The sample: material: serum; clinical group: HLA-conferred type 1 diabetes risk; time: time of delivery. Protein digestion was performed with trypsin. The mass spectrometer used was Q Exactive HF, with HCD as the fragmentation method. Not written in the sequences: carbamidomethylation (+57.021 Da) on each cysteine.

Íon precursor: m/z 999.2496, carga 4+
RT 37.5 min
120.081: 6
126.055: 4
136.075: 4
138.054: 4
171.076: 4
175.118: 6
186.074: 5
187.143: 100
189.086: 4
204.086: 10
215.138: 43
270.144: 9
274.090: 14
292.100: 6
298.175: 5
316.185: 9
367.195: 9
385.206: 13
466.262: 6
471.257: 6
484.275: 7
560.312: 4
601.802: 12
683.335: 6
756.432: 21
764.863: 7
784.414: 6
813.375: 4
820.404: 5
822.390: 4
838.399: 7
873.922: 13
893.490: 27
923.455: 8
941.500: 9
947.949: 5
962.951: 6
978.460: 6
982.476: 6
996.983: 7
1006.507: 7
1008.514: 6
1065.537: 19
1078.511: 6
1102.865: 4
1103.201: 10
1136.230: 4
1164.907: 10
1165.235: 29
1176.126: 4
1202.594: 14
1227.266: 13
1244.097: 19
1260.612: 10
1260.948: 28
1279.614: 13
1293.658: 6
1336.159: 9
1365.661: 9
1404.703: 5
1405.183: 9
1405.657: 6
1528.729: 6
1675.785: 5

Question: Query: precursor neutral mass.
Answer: 3992.969 Da, calculated as (m/z − 1.00728) × 4.

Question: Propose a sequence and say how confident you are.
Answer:
  TLTSVSVFVDHHLAPSFYFVAFYYHGDHPVANSLR, almost certain

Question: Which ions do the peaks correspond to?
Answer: 120.081: immonium F, 136.075: immonium Y, 171.076: int. TS-H2O, 175.118: y1+, 187.143: a2+, 189.086: int. TS, 215.138: b2+, 298.175: b3-H2O+, 316.185: b3+, 385.206: b4-H2O+, 484.275: b5-H2O+, 560.312: y5+, 601.802: y11++, 683.335: y12++, 756.432: y7+, 764.863: y13++, 838.399: y14++, 873.922: y15++, 893.490: y8+, 923.455: y16++, 982.476: y25+++, 996.983: y17++, 1008.514: y9+, 1065.537: y10+, 1078.511: y18++, 1102.865: y28+++, 1103.201: y28+++ 13C, 1164.907: y30+++, 1165.235: y30+++ 13C, 1202.594: y11+, 1244.097: y21++, 1260.612: y33+++, 1260.948: y33+++ 13C, 1279.614: y22++, 1336.159: y23++, 1365.661: y12+, 1528.729: y13+, 1675.785: y14+